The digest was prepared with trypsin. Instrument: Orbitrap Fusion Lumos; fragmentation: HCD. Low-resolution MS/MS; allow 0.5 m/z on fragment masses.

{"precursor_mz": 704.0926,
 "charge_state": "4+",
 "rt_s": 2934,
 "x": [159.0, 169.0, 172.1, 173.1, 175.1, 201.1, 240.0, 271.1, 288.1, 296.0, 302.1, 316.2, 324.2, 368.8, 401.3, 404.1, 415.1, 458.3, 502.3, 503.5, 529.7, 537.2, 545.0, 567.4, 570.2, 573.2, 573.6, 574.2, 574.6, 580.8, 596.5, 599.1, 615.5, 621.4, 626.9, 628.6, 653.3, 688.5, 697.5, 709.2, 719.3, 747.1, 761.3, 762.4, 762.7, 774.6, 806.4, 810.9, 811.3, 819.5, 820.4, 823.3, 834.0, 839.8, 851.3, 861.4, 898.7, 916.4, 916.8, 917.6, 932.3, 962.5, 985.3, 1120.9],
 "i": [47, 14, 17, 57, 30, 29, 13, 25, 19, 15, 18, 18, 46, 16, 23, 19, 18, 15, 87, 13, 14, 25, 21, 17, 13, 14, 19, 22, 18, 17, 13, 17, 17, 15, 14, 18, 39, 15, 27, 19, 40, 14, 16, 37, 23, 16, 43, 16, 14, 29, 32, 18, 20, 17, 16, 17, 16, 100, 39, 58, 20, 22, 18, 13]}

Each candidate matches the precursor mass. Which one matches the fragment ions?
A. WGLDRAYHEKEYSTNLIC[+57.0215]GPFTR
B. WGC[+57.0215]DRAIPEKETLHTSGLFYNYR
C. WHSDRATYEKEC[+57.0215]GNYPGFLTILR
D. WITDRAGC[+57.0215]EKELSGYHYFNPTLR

Choice C, WHSDRATYEKEC[+57.0215]GNYPGFLTILR. In terms of matched b and y ions, the counts are 5 for A, 7 for B, 14 for C and 6 for D.

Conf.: very high
Peaks accounted for: 159.0 imm. W; 175.1 y1; 271.1 y2-NH3; 288.1 y2; 324.2 b2; 401.3 y3; 502.3 y4; 503.5 y4 isotope; 615.5 y5; 762.4 y6; 810.9 b13++; 819.5 y7; 916.4 y8